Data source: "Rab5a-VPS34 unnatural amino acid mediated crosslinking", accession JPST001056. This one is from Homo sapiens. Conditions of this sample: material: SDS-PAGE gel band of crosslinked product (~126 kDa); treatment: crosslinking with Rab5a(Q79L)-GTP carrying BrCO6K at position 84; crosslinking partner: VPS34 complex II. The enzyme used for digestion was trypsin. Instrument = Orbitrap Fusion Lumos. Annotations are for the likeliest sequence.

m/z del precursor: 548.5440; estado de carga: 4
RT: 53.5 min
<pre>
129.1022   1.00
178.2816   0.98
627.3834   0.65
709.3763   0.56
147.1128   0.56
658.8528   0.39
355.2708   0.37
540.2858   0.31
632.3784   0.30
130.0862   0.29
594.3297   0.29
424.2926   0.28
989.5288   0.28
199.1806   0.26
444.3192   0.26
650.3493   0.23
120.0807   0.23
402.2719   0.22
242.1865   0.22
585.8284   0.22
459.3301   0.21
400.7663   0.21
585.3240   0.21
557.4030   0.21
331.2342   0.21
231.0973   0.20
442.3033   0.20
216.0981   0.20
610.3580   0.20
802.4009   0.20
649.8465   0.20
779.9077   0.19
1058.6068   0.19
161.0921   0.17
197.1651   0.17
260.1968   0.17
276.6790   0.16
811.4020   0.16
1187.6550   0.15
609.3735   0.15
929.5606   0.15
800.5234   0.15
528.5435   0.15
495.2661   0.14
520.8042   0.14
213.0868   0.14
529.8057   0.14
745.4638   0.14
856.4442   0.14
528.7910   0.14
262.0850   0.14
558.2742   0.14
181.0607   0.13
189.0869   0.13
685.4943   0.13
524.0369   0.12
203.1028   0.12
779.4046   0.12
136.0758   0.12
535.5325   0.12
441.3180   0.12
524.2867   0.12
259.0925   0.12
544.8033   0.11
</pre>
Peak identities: 147.1128 = y1+ +K, 260.1968 = y2+ +L, 331.2342 = y3+ +A, 444.3192 = y4+ +L, 557.4030 = y5+ +L, 685.4943 = y6+ +K, 800.5234 = y7+ +D, 400.7663 = y7++, 929.5606 = y8+ +E, 1058.6068 = y9+ +E, 529.8057 = y9++, 1187.6550 = y10+ +E, 594.3297 = y10++, 658.8528 = y11++ +E, 709.3763 = y12++ +T, 811.4020 = y14++ +GM(ox), 242.1865 = b2+ +KL, 355.2708 = b3+ +L, 442.3033 = b4+ +S, 627.3834 = b6+ +QG, 129.1022 = y1-H2O+, 130.0862 = y1-NH3+, 520.8042 = y9-H2O++, 585.3240 = y10-H2O++, 649.8465 = y11-H2O++, 779.4046 = y14-CH4SO++, 802.4009 = y14-H2O++, 424.2926 = b4-H2O+, 276.6790 = b5-H2O++, 609.3735 = b6-H2O+, 610.3580 = b6-NH3+, 558.2742 = b10-H2O++, 203.1028 = internal TE-CO, 213.0868 = internal TE-H2O, 216.0981 = internal SQ, 231.0973 = internal TE, 259.0925 = internal EE, 585.8284 = y10-H2O++ isotope, 650.3493 = y11-H2O++ isotope, 779.9077 = y14-CH4SO++ isotope
Sequence: KLLSQGM(ox)TEEEEDKLLALK (very strong)
PTMs: oxidation on M7; Elemental formula: C94H163N23O34S; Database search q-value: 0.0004; Protein match: Phosphoinositide 3-kinase regulatory subunit 4 (PIK3R4, Q99570)